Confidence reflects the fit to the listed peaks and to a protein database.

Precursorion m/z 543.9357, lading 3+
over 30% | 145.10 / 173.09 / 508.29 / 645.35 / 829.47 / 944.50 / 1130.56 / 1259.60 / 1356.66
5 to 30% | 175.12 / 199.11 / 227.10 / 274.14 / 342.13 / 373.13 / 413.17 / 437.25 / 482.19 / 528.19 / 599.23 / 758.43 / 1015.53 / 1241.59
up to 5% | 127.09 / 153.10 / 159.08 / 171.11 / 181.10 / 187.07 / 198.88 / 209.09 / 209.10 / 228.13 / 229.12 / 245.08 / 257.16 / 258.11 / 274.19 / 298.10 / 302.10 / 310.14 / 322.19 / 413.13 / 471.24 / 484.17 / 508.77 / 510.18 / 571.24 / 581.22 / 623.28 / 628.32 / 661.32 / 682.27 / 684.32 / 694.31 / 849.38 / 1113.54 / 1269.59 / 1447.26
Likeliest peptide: TATPEDADAIHAYVR 99%
Molecular formula: C70H108N20O25 | Monoisotopic mass: 1628.7794 Da | Mass error: +3.6 ppm | Protein match: Triosephosphate isomerase (tpiA, A0A0B7GU76) | Measured neutral mass: 1628.785 Da | Stretches of unproven order: T1-A2
Labelled peaks: 175.12 y1 | 274.19 y2 | 437.25 y3 | 508.29 y4 | 645.35 y5 | 758.43 y6 | 829.47 y7 | 944.50 y8 | 1015.53 y9 | 1130.56 y10 | 1259.60 y11 | 1356.66 y12 | 173.09 b2 | 274.14 b3 | 257.16 y2-NH3 | 628.32 y5-NH3 | 1113.54 y10-NH3 | 1241.59 y11-H2O | 145.10 a2 | 159.08 int DA-CO | 171.11 int TP-CO | 181.10 int TP-H2O | 187.07 int DA | 199.11 int TP | 209.09 int PE-H2O | 209.10 int HA | 227.10 int PE | 245.08 int ED | 258.11 int ADA | 302.10 int DAD | 322.19 int AIH | 342.13 int PED | 373.13 int DADA | 413.17 int PEDA | 471.24 int HAYV | 528.19 int PEDAD | 599.23 int PEDADA

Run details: Sample conditions: organism: Treponema phagedenis; material: cell pellet. The enzyme used for digestion was trypsin. What were the spectra measured on? Q Exactive.